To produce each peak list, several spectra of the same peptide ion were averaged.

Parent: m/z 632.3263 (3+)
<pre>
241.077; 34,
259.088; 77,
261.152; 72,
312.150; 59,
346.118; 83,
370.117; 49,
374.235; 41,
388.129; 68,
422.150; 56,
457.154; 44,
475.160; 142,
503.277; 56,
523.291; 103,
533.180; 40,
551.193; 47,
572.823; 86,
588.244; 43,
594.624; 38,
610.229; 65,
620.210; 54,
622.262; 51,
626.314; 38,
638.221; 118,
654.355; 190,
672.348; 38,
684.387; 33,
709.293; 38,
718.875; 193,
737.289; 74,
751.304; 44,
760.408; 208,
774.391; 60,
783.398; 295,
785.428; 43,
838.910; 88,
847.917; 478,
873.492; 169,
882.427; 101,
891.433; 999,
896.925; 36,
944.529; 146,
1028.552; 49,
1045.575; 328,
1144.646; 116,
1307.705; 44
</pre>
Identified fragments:
y2	261.152
y3	374.235
y4	503.277
y6	760.408
y7	873.492
y8	944.529
y9	1045.575
y9^2	523.291
y10	1144.646
y10^2	572.823
y11	1307.705
y11^2	654.355
y12^2	718.875
y13^2	783.398
y14^2	847.917
y15^2	891.433
y15^3	594.624
b5	588.244
b6	751.304
y9-NH3	1028.552
y13-H2O^2	774.391
y14-H2O^2	838.910
y15-H2O^2	882.427
b3-H2O	312.150
parent-H2O^3	626.314
internal-EE-H2O	241.077
internal-EE	259.088
internal-SEE	346.118
internal-EEE-H2O	370.117
internal-EEE	388.129
internal-EEY	422.150
internal-SEEE	475.160
internal-EEEY	551.193
Best match: ISEEEYVTAIKEEINK (99%)
Modified residues: none
Chemical formula: C83H135N19O31
Monoisotopic mass: 1893.9571 Da
Explained intensity: 88%
Bonds covered: 13 of 15

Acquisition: Species sampled: Zea mays. Method used for fragmentation: CID.